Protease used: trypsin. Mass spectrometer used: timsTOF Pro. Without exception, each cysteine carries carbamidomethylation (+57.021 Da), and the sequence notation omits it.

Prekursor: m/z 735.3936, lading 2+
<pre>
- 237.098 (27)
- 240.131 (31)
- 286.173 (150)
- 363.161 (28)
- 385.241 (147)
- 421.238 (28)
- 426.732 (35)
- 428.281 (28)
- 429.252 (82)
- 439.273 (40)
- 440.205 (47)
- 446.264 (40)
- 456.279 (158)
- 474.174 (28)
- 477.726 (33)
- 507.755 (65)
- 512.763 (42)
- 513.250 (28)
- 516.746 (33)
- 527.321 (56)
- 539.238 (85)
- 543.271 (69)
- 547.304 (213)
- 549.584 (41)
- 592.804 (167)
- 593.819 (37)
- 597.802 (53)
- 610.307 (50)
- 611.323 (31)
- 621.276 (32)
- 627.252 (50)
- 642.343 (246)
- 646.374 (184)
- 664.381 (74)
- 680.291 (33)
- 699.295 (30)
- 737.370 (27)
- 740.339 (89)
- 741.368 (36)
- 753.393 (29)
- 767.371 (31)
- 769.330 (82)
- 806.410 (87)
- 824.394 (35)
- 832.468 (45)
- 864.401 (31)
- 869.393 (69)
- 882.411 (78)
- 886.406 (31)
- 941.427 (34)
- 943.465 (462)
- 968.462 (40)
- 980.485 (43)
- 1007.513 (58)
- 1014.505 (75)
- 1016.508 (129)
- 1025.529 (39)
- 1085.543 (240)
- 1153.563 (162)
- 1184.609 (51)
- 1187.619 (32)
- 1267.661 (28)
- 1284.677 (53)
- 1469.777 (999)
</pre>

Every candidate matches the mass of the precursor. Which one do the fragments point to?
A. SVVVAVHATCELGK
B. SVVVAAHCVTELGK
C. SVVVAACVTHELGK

The answer is B, SVVVAAHCVTELGK.

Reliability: 0.99
Peaks accounted for: 286.173 (b3), 385.241 (b4), 446.264 (y4), 456.279 (b5), 507.755 (y9 2+), 512.763 (b10 2+), 527.321 (b6), 543.271 (y10 2+), 547.304 (y5), 592.804 (y11 2+), 642.343 (y12 2+), 646.374 (y6), 664.381 (b7), 806.410 (y7), 824.394 (b8), 943.465 (y8), 1014.505 (y9), 1085.543 (y10), 1153.563 (b11), 1184.609 (y11), 1469.777 (parent)